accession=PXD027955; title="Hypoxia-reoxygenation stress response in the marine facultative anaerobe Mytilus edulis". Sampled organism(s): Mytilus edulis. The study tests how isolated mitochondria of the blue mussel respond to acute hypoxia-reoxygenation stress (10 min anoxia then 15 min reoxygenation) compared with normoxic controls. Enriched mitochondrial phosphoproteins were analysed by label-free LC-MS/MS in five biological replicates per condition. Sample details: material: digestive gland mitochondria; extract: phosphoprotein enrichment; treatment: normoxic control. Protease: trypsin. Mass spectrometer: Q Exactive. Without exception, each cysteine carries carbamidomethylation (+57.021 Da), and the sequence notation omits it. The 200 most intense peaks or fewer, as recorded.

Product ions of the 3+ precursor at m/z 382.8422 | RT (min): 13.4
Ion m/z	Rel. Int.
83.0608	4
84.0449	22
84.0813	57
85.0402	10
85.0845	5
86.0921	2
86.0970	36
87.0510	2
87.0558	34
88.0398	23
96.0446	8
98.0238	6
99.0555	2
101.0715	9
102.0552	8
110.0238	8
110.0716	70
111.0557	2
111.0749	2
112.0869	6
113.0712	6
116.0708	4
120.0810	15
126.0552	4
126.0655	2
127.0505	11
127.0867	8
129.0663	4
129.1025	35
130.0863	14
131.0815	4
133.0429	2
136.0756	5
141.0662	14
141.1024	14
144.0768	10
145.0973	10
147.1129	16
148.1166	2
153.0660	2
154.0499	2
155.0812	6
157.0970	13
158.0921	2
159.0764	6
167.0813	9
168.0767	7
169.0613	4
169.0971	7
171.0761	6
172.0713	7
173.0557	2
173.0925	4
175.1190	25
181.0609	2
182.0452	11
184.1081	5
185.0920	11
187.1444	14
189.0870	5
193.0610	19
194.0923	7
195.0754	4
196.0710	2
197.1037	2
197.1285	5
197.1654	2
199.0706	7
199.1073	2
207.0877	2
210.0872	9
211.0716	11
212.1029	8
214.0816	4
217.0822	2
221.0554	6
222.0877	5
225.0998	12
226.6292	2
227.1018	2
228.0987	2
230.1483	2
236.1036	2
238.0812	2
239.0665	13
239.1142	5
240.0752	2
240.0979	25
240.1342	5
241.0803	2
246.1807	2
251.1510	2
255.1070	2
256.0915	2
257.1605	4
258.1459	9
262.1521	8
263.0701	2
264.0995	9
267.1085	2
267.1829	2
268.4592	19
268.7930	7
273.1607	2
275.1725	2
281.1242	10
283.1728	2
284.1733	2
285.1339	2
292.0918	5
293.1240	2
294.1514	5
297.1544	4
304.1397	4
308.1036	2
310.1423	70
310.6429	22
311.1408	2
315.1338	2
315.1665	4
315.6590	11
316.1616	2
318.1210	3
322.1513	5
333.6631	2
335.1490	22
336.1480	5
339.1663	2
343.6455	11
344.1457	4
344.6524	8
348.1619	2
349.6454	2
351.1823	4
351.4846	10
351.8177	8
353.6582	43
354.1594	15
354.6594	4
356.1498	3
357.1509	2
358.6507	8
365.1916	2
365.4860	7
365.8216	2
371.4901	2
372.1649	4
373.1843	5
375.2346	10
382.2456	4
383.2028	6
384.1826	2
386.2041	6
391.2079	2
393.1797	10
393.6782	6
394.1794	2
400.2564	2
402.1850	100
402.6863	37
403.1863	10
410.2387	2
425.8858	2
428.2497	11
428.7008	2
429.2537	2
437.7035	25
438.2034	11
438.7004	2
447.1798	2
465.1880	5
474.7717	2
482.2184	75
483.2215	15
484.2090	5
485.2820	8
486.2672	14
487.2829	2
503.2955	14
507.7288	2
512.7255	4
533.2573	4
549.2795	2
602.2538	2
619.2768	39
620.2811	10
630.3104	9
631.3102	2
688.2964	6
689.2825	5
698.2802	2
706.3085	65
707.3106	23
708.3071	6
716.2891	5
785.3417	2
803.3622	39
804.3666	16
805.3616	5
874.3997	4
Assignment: NGTAPSHFCR
Confidence in the match: 0.99
Other contenders: nothing close
Error: +1.0 ppm
Bonds covered: 8 of 9
Source protein: Small ribosomal subunit protein eS19 (MEDL_41839, A0A8S3T4R2)
Observed mass: 1145.505 Da
Order not fixed by the main ion series: N1-G2
Fragment ions:
- 175.1190: y1+ +R
- 335.1490: y2+ +C
- 168.0767: y2++
- 482.2184: y3+ +F
- 619.2768: y4+ +H
- 310.1423: y4++
- 706.3085: y5+ +S
- 353.6582: y5++
- 803.3622: y6+ +P
- 402.1850: y6++
- 874.3997: y7+ +A
- 437.7035: y7++
- 172.0713: b2+ +NG
- 158.0921: y1-NH3+
- 318.1210: y2-NH3+
- 465.1880: y3-NH3+
- 602.2538: y4-NH3+
- 688.2964: y5-H2O+
- 689.2825: y5-NH3+
- 393.1797: y6-H2O++
- 428.7008: y7-H2O++
- 507.7288: y9-H2O++
- 255.1070: b3-H2O+
- 256.0915: b3-NH3+
- 87.0558: a1+
- 144.0768: a2+
- 131.0815: internal GT-CO
- 141.0662: internal GT-H2O
- 141.1024: internal AP-CO
- 145.0973: internal TA-CO
- 155.0812: internal TA-H2O
- 157.0970: internal PS-CO
- 159.0764: internal GT
- 167.0813: internal PS-H2O
- 169.0971: internal AP
- 173.0925: internal TA
- 185.0920: internal PS
- 197.1037: internal SH-CO
- 207.0877: internal SH-H2O
- 225.0998: internal SH
- 285.1339: internal HF
- 304.1397: internal PSH-H2O
- 308.1036: internal FC
- 322.1513: internal PSH
- 372.1649: internal SHF
- 110.0716: imm. H
- 112.0869: imm. R-NH3
- 120.0810: imm. F
- 133.0429: imm. C(cam)
- 111.0749: imm. H M+1
- 310.6429: y4++ M+1
- 354.1594: y5++ M+1
- 354.6594: y5++ M+2
- 393.6782: y6-H2O++ M+1
- 394.1794: y6-H2O++ M+2
- 402.6863: y6++ M+1
- 403.1863: y6++ M+2
- 438.2034: y7++ M+1
- 483.2215: y3+ M+1
- 620.2811: y4+ M+1
- 707.3106: y5+ M+1
- 804.3666: y6+ M+1